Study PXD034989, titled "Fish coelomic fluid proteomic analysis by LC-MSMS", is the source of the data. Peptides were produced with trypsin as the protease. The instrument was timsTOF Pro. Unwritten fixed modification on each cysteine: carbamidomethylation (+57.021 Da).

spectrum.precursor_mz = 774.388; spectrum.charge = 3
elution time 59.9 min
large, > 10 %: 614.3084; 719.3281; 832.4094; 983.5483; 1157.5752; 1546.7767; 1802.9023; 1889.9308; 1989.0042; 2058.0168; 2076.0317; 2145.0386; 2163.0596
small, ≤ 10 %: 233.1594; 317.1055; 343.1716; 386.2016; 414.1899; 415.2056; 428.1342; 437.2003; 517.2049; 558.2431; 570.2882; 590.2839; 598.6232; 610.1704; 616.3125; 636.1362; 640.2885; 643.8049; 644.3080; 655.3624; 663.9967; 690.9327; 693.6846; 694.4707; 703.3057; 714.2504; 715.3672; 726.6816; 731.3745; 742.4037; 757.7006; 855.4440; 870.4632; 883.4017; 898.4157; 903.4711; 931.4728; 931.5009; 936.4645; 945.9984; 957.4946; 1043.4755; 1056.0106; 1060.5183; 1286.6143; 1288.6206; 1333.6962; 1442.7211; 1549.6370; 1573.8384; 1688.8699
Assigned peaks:
614.3084 → y6
742.4037 → y7
870.4632 → y8
983.5483 → y9
1573.8384 → y13
1688.8699 → y14
1802.9023 → y15
1889.9308 → y16
1989.0042 → y17
2076.0317 → y18
2163.0596 → y19
1442.7211 → y12-H2O
936.4645 → y16-H2O²⁺
2058.0168 → y18-H2O
2145.0386 → y19-H2O
317.1055 → int(SND)
Leading candidate: ASSSVSNDLQWYLQKPGESPK (very strong)
Calculated monoisotopic mass: 2320.1335 Da
Backbone bonds with an ion: 11 of 20
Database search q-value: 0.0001
Source protein: Ig-like domain-containing protein (A0A8C9ZYR9)
Location: 26-46
Precursor neutral mass: 2320.142 Da
Further peaks fit a co-eluting peptide: IFEPEVLEQESAR/2 at m/z 773.89, with y5 590.2839, b6 715.3672, y6 719.3281, y7 832.4094, b8 957.4946, y9 1060.5183, y10 1157.5752, y11 1286.6143